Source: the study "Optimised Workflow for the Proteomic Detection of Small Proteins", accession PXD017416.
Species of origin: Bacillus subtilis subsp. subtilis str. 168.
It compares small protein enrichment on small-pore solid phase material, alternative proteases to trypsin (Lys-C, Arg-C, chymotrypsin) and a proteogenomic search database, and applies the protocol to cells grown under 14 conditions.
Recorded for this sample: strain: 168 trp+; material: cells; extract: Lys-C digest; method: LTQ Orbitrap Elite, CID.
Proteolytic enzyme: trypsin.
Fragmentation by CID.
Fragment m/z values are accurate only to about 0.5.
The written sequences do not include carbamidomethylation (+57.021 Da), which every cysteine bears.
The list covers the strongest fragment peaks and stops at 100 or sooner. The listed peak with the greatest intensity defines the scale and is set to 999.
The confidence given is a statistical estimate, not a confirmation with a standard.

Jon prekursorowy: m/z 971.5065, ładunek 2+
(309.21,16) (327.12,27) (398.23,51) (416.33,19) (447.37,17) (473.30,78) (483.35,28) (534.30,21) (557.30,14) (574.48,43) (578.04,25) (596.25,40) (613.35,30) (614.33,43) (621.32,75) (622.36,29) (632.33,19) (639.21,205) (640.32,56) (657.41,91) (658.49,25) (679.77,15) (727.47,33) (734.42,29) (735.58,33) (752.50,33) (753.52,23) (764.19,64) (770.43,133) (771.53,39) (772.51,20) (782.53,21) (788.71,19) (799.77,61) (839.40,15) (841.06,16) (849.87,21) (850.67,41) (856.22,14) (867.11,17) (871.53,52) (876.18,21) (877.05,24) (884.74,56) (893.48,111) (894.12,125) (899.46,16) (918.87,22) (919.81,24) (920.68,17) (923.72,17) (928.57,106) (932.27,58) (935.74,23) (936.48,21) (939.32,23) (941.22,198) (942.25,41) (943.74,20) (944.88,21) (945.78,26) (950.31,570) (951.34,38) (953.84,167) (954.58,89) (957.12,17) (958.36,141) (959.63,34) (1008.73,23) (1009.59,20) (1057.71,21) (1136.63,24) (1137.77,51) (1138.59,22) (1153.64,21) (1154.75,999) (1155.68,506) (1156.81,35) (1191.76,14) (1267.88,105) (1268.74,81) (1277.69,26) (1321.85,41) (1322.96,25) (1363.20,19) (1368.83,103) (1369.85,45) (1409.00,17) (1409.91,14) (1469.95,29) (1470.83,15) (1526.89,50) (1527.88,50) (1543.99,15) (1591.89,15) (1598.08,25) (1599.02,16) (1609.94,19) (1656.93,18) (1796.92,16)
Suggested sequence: (carb)-ISTAGTTIPVSHISSNWK (good, 85%) or none of these (speculative, 15%)
Modified residues: carbamylation on the N-terminus | Calculated mass: 1940.9956 Da | Intensity explained: 54% | Backbone bonds with an ion: 14 of 17 | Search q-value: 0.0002 | Source protein: Iron-uptake system-binding protein (feuA, P40409) | Residues: 133-150 | Species: Bacillus subtilis | Precursor neutral mass: 1940.998 Da | Stretches of unproven order: S2-T3, S15-N16, W17-K18
Peak identities:
- b3-18, 327.12
- b4-18, 398.23
- b5, 473.30
- y4, 534.30
- b6, 574.48
- y10^2+, 578.04
- y5, 621.32
- y5 M+1, 622.36
- b7-18, 657.41
- b7-18 M+1, 658.49
- y6, 734.42
- y13^2+, 735.58
- y14^2+, 764.19
- b8-18, 770.43
- b8-18 M+1, 771.53
- y7, 871.53
- y17^2+, 893.48
- y8, 958.36
- y9, 1057.71
- y10-18, 1136.63
- y10-17, 1137.77
- y10-17 M+1, 1138.59
- y10, 1154.75
- y10 M+1, 1155.68
- y11, 1267.88
- y11 M+1, 1268.74
- b13, 1321.85
- b13 M+1, 1322.96
- y12, 1368.83
- y12 M+1, 1369.85
- y13, 1469.95
- y13 M+1, 1470.83
- y14, 1526.89
- y14 M+1, 1527.88
- y15, 1598.08
- y15 M+1, 1599.02
- b16, 1609.94